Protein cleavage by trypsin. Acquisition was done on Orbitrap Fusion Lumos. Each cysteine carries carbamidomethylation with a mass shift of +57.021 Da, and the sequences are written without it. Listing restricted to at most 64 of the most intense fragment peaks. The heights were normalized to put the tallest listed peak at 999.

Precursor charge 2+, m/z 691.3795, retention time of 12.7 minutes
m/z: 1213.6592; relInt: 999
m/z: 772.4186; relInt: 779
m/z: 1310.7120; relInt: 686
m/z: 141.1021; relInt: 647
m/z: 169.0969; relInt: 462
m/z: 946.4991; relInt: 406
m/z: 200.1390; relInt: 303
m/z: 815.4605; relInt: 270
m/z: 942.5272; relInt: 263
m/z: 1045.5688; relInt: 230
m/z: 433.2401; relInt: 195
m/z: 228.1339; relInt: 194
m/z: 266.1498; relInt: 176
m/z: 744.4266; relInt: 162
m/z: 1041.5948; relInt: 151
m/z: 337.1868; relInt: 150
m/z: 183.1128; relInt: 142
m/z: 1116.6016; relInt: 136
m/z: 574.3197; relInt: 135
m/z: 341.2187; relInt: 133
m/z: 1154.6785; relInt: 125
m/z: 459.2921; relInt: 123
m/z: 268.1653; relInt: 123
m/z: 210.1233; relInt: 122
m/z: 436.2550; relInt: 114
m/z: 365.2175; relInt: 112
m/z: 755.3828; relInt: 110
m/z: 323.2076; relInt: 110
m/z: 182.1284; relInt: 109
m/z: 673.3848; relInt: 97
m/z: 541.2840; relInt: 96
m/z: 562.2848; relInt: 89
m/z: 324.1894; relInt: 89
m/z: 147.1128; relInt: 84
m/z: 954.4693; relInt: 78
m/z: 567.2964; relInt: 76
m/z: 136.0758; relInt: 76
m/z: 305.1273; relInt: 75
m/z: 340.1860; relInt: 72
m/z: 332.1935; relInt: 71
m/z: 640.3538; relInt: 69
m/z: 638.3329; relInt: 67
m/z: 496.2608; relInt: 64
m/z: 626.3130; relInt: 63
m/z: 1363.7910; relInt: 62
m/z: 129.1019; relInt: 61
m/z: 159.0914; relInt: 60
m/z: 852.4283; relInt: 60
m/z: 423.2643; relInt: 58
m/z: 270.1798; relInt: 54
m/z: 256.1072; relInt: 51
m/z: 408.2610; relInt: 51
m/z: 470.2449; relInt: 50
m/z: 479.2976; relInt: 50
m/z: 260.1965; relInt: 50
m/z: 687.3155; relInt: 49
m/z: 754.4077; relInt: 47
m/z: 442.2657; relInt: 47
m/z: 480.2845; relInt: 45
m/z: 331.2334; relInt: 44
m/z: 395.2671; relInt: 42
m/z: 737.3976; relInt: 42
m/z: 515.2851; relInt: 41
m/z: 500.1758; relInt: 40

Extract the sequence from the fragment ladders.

Neutral mass 1380.744 Da (precursor m/z 691.3795, 2+).

y series | from C-terminus | start H2O + H+ (19.018):
y1 147.1128: +128.0950 = K
y2 260.1965: +113.0837 = L/I
y3 331.2334: +71.0369 = A
y4 459.2921: +128.0587 = Q
y5 574.3197: +115.0276 = D
y6 673.3848: +99.0651 = V
y7 744.4266: +71.0418 = A
y8 815.4605: +71.0339 = A
y9 946.4991: +131.0386 = M
y10 1045.5688: +99.0697 = V
y11 1116.6016: +71.0328 = A
y12 1213.6592: +97.0576 = P
y13 1310.7120: +97.0528 = P
Subtracting the last y ion from MH+: 71.04 = A

From the N-terminus, the b series, with one proton (1.007) as its origin:
b2 169.0969: +168.0896 = a mass that would fit A + P
b3 266.1498: +97.0529 = P
b4 337.1868: +71.0370 = A
b5 436.2550: +99.0682 = V
b6 567.2964: +131.0414 = M
b7 638.3329: +71.0365 = A

The peptide matched here is APPAVMAAVDQALK; its mass is calculated as 1380.744 Da. These steps cannot tell L from I.

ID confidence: secure, 99%
What each peak is: 147.1128 = y(1); 260.1965 = y(2); 331.2334 = y(3); 459.2921 = y(4); 574.3197 = y(5); 673.3848 = y(6); 744.4266 = y(7); 815.4605 = y(8); 946.4991 = y(9); 1045.5688 = y(10); 1116.6016 = y(11); 1213.6592 = y(12); 1310.7120 = y(13); 169.0969 = b(2); 266.1498 = b(3); 337.1868 = b(4); 436.2550 = b(5); 567.2964 = b(6); 638.3329 = b(7); 129.1019 = y(1)-H2O; 442.2657 = y(4)-NH3; 141.1021 = a(2); 408.2610 = a(5); 268.1653 = internal PAV; 365.2175 = internal PPAV; 470.2449 = internal PAVMA; 496.2608 = internal PPAVM